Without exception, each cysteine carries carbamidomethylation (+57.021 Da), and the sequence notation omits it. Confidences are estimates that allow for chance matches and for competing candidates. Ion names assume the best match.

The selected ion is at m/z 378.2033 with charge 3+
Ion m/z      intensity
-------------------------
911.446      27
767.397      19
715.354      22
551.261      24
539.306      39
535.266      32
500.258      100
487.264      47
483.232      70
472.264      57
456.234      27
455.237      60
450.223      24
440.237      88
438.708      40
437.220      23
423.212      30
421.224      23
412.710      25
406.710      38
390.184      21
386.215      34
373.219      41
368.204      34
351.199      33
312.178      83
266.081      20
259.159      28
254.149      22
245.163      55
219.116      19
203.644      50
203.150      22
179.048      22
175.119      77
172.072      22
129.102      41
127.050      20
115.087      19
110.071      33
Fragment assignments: y1 +R[Dimethyl] (203.150), y3 +SM (421.224), y4 +N (535.266), y6^2+ +PM[Oxidation] (390.184), y7^2+ +P (438.708), b2^2+ +KK (129.102), y6-CH4SO (715.354), y7-CH4SO^2+ (406.710)
Peptide: KKPPM[Oxidation]NSMR[Dimethyl], very weak, 20%; KKPPMNSM[Oxidation]R[Dimethyl], very weak, 15%
Localization is not certain.

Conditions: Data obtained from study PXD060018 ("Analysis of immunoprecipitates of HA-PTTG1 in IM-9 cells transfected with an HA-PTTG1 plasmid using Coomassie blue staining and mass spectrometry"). The sample material stems from Homo sapiens. Conditions of this sample: strain: IM-9; material: cells; genotype: overexpression of HA-PTTG1; treatment: anti-HA immunoprecipitation (bait HA-PTTG1); extract: anti-HA agarose immunoprecipitate, SDS-PAGE gel bands. Protease used: trypsin. Acquisition details: instrument LTQ Orbitrap, fragmentation HCD.